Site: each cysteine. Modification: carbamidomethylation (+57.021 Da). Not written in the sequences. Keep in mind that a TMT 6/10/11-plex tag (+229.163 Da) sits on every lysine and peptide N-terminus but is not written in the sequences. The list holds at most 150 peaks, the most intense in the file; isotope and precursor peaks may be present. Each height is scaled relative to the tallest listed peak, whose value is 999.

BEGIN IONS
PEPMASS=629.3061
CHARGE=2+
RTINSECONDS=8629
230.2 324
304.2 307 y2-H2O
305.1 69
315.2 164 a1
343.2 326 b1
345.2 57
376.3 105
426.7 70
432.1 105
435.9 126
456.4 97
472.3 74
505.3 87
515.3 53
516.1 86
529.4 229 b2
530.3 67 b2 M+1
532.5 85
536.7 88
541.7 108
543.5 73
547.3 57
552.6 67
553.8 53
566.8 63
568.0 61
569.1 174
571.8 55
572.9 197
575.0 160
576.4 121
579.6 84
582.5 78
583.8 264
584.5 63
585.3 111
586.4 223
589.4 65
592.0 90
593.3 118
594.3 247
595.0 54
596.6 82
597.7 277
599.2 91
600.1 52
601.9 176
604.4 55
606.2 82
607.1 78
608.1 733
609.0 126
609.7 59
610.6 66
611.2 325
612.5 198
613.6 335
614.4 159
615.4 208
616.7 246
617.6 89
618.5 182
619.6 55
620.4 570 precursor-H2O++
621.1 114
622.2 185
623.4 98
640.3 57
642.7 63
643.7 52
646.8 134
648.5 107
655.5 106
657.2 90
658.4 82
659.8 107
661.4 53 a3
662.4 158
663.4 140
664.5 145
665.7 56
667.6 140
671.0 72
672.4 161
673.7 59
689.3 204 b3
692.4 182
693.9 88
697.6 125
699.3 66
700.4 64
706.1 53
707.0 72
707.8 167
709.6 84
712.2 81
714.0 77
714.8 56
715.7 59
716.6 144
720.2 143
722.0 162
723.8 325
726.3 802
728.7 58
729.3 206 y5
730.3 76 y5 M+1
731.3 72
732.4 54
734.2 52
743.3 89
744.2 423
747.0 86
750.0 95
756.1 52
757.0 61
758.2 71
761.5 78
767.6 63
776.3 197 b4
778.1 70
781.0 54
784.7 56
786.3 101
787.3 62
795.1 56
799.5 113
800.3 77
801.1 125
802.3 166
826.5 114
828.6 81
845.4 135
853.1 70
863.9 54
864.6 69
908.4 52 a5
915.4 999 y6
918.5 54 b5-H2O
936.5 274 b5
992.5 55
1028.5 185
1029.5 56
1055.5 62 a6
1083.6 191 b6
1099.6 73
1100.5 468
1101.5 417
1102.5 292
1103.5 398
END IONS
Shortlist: {"LWCSCFR": "98%"}
Modifications: only the fixed ones | Molecular formula: C53[13C]4H85N14[15N]O13S2 | Theoretical neutral mass: 1256.5997 Da | Backbone bonds with an ion: 6 of 6 | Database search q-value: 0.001 | Residues the ladder does not order: none

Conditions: Organism of origin: Rattus norvegicus. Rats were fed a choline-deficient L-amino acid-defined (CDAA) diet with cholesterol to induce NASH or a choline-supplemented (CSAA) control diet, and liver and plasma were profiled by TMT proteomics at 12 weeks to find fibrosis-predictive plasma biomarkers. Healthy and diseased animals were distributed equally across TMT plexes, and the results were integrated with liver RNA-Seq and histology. Experimental condition: strain: Han Wistar (RjHan:WI); time: 12 weeks on diet; diet: CDAA and CSAA animals mixed in one TMT plex. The digestion used trypsin. Run on Orbitrap Fusion Lumos, fragmented with CID. Expect fragment mass errors of up to 0.5 m/z.